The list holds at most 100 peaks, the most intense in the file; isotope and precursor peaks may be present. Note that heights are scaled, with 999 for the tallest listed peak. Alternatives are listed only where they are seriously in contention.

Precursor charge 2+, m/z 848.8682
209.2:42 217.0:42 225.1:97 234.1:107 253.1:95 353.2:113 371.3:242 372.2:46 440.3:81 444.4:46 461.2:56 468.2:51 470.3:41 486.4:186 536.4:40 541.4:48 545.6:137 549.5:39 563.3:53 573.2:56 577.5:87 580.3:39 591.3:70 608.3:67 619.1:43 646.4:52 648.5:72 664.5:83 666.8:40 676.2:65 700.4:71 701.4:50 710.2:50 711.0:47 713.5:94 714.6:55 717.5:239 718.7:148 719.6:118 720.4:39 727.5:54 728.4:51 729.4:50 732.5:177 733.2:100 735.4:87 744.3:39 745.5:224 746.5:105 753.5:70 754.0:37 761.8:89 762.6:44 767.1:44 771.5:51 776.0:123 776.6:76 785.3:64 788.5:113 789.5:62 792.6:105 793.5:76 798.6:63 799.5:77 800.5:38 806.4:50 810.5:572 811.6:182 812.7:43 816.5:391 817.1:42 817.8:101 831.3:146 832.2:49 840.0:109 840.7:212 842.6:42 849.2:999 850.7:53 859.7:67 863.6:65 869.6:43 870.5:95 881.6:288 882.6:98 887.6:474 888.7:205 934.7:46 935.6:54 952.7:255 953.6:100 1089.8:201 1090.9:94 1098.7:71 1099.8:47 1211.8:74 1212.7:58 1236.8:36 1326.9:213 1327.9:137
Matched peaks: 371.3 y3 | 486.4 y4 | 713.5 y6 | 810.5 y7 | 881.6 y8 | 952.7 y9 | 1089.8 y10 | 545.6 y10++ | 1236.8 y11 | 619.1 y11++ | 676.2 y12++ | 461.2 b5 | 608.3 b6 | 745.5 b7 | 816.5 b8 | 887.6 b9 | 1098.7 b11 | 1211.8 b12 | 1326.9 b13 | 732.5 b14++ | 792.6 y7-H2O | 863.6 y8-H2O | 935.6 y9-NH3 | 536.4 y10-H2O++ | 444.4 b5-NH3 | 591.3 b6-NH3 | 727.5 b7-H2O | 799.5 b8-NH3 | 869.6 b9-H2O | 870.5 b9-NH3 | 580.3 a6 | 717.5 a7 | 840.0 precursor-H2O++ | 372.2 y3 isotope | 714.6 y6 isotope | 746.5 b7 isotope | 800.5 b8-NH3 isotope | 811.6 y7 isotope | 882.6 y8 isotope | 888.7 b9 isotope | 953.6 y9 isotope | 1090.9 y10 isotope | 1099.8 b11 isotope | 1212.7 b12 isotope | 1327.9 b13 isotope
Likeliest peptide: SSGDNFHAAPNIDHSQ (prob. 99%)
PTMs: none
Chemical formula: C70H101N23O27
Mass error: -1.1 ppm
Explained intensity: 56%
Cleavage: one end was not made by the enzyme

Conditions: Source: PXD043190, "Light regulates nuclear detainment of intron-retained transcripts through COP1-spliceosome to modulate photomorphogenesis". In terms of species, the sample is from Arabidopsis thaliana. The sample: genotype: DCS4 overexpression (Flag tag); treatment: immunoprecipitation bait DCS4 (Flag tag). Enzymatic digestion was performed using trypsin. The spectra come from Orbitrap Fusion, and fragmentation was by HCD. Fragments were measured at unit resolution, so match them within 0.5 m/z.